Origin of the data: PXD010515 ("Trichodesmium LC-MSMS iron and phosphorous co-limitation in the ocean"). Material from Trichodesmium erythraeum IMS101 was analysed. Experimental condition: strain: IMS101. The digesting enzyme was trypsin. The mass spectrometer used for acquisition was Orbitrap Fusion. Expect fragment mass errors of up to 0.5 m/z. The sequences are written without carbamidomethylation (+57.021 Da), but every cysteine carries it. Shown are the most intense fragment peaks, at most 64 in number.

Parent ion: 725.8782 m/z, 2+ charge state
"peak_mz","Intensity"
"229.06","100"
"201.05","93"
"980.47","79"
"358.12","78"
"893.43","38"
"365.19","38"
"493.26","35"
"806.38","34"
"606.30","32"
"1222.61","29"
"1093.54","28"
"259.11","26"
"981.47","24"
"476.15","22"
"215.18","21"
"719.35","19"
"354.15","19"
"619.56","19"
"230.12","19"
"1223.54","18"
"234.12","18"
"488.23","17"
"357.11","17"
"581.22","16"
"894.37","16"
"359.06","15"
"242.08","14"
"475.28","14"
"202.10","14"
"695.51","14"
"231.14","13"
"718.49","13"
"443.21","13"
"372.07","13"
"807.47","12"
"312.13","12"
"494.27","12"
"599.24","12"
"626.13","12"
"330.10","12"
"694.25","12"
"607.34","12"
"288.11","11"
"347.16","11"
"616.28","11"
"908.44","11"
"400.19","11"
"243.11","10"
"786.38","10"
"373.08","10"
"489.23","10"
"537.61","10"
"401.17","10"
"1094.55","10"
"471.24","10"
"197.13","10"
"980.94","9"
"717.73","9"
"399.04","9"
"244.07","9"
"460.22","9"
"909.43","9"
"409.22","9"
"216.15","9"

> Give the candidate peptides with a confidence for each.
VEELSSSLLQMSK [firm, 99%]

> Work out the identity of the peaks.
* 201.05 = a2
* 229.06 = b2
* 234.12 = y2
* 330.10 = a3
* 347.16 = y3-H2O
* 358.12 = b3
* 359.06 = b3 isotope
* 365.19 = y3
* 443.21 = a4
* 471.24 = b4
* 476.15 = y4-NH3
* 493.26 = y4
* 494.27 = y4 isotope
* 606.30 = y5
* 607.34 = y5 isotope
* 719.35 = y6
* 806.38 = y7
* 807.47 = y7 isotope
* 893.43 = y8
* 894.37 = y8 isotope
* 980.47 = y9
* 1093.54 = y10
* 1094.55 = y10 isotope
* 1222.61 = y11
* 1223.54 = y11 isotope

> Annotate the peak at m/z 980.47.
The m/z 980.47 peak is y9, meaning the last 9 residues (SSSLLQMSK), charge 1+.

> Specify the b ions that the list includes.
b2, b3 and b4.

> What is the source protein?
Peptidase M61 (Tery_1038, Q117B4), residues 40 to 52.